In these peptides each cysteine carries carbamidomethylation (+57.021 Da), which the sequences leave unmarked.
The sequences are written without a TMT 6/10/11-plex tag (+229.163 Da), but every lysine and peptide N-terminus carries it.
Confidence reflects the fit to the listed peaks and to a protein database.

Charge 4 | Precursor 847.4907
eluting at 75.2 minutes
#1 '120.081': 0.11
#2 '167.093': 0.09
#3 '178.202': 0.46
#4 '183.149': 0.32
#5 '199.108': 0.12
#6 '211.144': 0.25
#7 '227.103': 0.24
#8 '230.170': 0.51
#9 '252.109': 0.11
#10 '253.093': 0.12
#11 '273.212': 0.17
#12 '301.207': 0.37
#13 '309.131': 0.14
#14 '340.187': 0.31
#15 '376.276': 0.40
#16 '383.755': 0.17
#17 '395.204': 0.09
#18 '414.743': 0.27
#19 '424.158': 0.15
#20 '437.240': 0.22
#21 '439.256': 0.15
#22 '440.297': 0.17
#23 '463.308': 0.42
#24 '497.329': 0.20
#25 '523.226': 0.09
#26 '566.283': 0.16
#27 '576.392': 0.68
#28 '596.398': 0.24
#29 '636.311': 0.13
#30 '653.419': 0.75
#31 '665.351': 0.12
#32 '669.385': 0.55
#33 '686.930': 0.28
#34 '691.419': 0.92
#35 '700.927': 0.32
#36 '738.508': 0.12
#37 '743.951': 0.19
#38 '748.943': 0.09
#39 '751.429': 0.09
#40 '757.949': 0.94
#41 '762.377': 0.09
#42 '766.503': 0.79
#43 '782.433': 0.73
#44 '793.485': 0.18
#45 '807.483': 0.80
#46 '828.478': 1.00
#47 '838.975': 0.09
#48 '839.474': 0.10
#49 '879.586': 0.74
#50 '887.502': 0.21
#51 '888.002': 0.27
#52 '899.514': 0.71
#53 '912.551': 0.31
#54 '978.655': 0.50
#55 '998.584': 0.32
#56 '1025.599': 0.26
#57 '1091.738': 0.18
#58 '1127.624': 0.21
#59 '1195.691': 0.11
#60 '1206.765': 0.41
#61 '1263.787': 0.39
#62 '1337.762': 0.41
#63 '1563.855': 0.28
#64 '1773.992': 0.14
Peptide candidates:
- APVVGILVLDGHNVPLPEPLEVAHDLSK, 99%
Elemental formula: C150[13C]8H258N36[15N]2O43
Precursor error: -1.2 ppm
Matched intensity: 89%
From protein: LLGL scribble cell polarity complex component 2 (Llgl2, Q3TJ91)
Location: 776-803
Precursor neutral mass: 3385.934 Da
Residues whose order the peaks leave open: P2-V3, P17-E18, P19-L20
Peaks accounted for: y5 at 828.48, b13²⁺ at 757.95, y4 at 691.42, b14²⁺ at 807.48, b6 at 766.50, b5 at 653.42, b7 at 879.59, y12²⁺ at 782.43, y6 at 899.51, y3 at 576.39, y10²⁺ at 669.39, tag ion at 230.17, b8 at 978.66, y2 at 463.31, b10 at 1206.77, y10 at 1337.76, y1 at 376.28, b11 at 1263.79, b1 at 301.21, int PL-CO at 183.15, y7 at 998.58, b12²⁺ at 700.93, int LPE at 340.19, b16²⁺ at 912.55, y12 at 1563.86, y14²⁺ M+1 at 888.00, y5²⁺ at 414.74, b18²⁺ at 1025.60, int PL at 211.14, int PE at 227.10, b4 at 596.40, int PLPE at 437.24, y14²⁺ at 887.50, y8 at 1127.62, b3 at 497.33, b9 at 1091.74, a1 at 273.21, int PEPLE at 566.28, int DGHN at 424.16, int PLEV at 439.26, int GHN at 309.13, y14 at 1773.99, int PEPLEV at 665.35, int PE-CO at 199.11, a6 at 738.51, int HD at 253.09, int HN at 252.11, y13²⁺ M+1 at 839.47, y13²⁺ at 838.98, b13-H2O²⁺ at 748.94

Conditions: The biological source of the sample is Mus musculus. Sample details: run type: fraction series; material: liver; genotype: Hlcs floxed; time: 24 h fasted; tmt mix: eGFP-injected control and iCre-injected Hlcs liver knockout; fraction: 10. Digestion of the proteins employed trypsin. Instrument: Orbitrap Fusion Lumos; fragmentation: HCD.